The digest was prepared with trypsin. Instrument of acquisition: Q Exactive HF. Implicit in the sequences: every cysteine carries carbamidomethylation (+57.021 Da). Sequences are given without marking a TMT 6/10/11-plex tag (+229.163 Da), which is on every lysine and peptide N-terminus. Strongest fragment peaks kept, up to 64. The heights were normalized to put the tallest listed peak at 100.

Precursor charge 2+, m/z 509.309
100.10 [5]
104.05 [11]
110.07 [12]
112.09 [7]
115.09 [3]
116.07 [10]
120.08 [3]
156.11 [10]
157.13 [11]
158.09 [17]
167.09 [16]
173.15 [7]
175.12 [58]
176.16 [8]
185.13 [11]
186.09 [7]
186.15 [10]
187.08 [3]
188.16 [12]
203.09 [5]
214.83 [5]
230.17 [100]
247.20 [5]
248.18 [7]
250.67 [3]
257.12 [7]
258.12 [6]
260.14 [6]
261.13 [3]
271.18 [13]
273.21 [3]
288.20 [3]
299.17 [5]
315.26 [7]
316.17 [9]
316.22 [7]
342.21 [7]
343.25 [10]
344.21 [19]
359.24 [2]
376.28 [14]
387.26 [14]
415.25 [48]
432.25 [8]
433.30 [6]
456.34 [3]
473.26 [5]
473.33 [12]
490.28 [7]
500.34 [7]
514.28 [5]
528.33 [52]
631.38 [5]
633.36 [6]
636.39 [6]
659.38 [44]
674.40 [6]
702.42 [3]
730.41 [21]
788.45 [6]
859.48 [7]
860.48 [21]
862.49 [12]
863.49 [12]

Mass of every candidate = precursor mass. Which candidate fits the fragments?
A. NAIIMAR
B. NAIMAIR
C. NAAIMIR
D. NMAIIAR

Selected: B, NAIMAIR. Matched fragment ions of the b and y series: 6 for A, 10 for B, 6 for C and 5 for D.

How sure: very high
Fragment ions: 230.17: tag ion, 175.12: y1, 528.33: b3, 415.25: b2, 659.38: b4, 730.41: b5, 344.21: b1, 158.09: y1-NH3, 387.26: a2, 271.18: y2-NH3, 157.13: AI-CO internal, 104.05: immonium M, 185.13: AI internal, 316.17: AIM internal, 112.09: immonium R-NH3, 500.34: a3, 490.28: y4, 342.21: y3-NH3, 316.22: a1, 674.40: y6, 631.38: a4, 473.26: y4-NH3, 203.09: MA internal, 288.20: y2, 702.42: a5, 359.24: y3